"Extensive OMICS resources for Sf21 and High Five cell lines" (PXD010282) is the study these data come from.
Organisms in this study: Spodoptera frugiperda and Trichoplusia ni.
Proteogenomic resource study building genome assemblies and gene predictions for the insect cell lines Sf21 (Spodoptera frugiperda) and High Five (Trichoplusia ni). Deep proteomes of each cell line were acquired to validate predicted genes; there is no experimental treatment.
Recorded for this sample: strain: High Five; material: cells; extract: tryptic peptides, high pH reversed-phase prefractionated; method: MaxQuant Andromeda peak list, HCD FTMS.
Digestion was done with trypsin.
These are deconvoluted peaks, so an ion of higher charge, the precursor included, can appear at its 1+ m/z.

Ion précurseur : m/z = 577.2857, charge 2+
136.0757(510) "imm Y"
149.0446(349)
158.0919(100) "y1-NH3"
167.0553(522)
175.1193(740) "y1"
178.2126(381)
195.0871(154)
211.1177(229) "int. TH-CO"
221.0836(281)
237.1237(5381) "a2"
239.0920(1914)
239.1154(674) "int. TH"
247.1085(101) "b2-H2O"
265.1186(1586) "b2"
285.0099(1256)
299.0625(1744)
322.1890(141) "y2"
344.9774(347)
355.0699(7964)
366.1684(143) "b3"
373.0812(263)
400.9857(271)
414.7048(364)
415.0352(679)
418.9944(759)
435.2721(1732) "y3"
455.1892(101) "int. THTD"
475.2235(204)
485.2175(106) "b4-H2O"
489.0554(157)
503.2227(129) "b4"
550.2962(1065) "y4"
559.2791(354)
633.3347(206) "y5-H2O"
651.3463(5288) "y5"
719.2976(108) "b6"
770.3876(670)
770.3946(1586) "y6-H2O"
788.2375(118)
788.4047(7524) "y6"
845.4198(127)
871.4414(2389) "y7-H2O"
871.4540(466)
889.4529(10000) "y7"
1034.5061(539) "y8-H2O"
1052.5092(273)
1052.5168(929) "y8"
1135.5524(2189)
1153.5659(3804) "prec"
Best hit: TYTHTDLFR
Confidence in the match: high, 99%
Modifications: none | Elemental formula: C52H76N14O16 | Theoretical neutral mass: 1152.5564 Da | Share of listed intensity explained: 67% | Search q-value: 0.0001 | Protein: Kelch domain-containing protein 4 (LOC113492962, A0A7E5VE23) | Order taken from the database: none